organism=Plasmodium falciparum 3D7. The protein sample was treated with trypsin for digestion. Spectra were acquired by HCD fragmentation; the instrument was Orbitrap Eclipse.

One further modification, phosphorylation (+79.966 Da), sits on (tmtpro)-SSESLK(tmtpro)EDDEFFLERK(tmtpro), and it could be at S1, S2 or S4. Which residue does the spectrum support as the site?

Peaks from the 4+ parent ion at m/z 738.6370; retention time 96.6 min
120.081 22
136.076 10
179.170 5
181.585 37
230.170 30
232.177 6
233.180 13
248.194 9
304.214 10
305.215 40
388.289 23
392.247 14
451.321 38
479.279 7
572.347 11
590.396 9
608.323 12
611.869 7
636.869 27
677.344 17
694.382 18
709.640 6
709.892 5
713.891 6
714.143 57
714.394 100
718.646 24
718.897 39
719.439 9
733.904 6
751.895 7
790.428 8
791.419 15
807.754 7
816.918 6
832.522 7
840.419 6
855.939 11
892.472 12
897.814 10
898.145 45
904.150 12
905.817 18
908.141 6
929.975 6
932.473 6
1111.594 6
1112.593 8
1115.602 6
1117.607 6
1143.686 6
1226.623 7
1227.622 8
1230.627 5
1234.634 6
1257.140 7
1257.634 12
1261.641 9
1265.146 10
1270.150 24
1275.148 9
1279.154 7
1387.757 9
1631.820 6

There is a fit between b(2) at 479.279 and b(3) at 608.323 and S4, and none between b(2) at 479.279 and b(3) at 608.323 and S2. Take b(1) at 392.247, b(2) at 479.279 and b(3) at 608.323: this evidence fits S4 and not S1. Position of the modification: S4. Written out: (tmtpro)-SSES(ph)LK(tmtpro)EDDEFFLERK(tmtpro).

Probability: 0.99
Fragment matches: 451.32 y(1) +K(tmtpro), 304.21 y(2)^2 +R, 1143.69 y(6), 572.35 y(6)^2, 636.87 y(7)^2 +E, 1387.76 y(8) +D, 694.38 y(8)^2, 751.90 y(9)^2 +D, 1631.82 y(10) +E, 392.25 b(1) +(tmtpro)-S, 479.28 b(2) +S, 608.32 b(3) +E, 590.40 y(2)-17, 719.44 y(3)-17, 832.52 y(4)-17, 677.34 b(4)-98, 790.43 b(5)-98, 611.87 b(6)-98^2, 733.90 b(8)-98^2, 791.42 b(9)-98^2, 855.94 b(10)-98^2, 714.14 parent-98^4, 120.08 imm. F, 305.22 intact tag, 714.39 parent-98^4+i